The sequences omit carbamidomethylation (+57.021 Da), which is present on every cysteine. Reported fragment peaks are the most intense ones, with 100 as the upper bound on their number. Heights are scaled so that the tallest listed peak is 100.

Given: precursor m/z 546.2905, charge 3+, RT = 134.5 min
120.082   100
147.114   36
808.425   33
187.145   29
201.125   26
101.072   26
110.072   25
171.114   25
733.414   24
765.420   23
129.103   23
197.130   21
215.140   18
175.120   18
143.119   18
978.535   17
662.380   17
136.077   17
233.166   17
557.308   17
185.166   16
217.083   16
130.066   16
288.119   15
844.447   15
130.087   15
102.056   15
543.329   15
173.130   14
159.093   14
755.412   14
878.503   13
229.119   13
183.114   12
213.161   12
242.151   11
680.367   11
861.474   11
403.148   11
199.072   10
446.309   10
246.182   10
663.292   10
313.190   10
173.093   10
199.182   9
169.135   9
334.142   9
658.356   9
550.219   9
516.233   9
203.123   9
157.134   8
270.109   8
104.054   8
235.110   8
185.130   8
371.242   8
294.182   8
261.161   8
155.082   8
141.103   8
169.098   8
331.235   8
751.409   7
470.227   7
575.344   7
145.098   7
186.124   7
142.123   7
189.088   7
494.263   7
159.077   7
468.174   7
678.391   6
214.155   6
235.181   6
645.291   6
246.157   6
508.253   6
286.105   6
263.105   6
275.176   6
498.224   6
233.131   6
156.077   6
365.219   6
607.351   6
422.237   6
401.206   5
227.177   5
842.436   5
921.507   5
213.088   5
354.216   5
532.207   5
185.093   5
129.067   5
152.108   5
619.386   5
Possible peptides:
* IDTADFLQASESLVK: 99%
Protein: Het1p (HET1, A0A1D8PPA5); Organism: Candida albicans
What each peak is:
ion	m/z
imm F	120.08
y1	147.11
a2	201.13
imm Q	101.07
y7	733.41
y1-H2O	129.10
y4-NH3^2	215.14
y6	662.38
int. DTA	288.12
y8-NH3	844.45
y1-NH3	130.09
imm E	102.06
b2	229.12
y8	861.47
int. DTAD	403.15
y2	246.18
int. LQA	313.19
int. ADF	334.14
b5	516.23
int. DTA-H2O	270.11
y5	575.34
b6-H2O	645.29
b5-H2O	498.22
y8-H2O^2	422.24
b4	401.21
Probable second peptide in the scan: LGLGASFDALK (2+), giving b2 171.11, y3 331.24, y6 680.37, y7 751.41, y8 808.43, y9 921.51, y10 978.54

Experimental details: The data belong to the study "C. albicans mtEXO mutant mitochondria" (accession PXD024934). Species of origin: Candida albicans. Sample conditions: material: isolated mitochondria; extract: FASP trypsin digest. Proteins were subjected to digestion with trypsin. Spectra from LTQ Orbitrap Elite, fragmentation method HCD.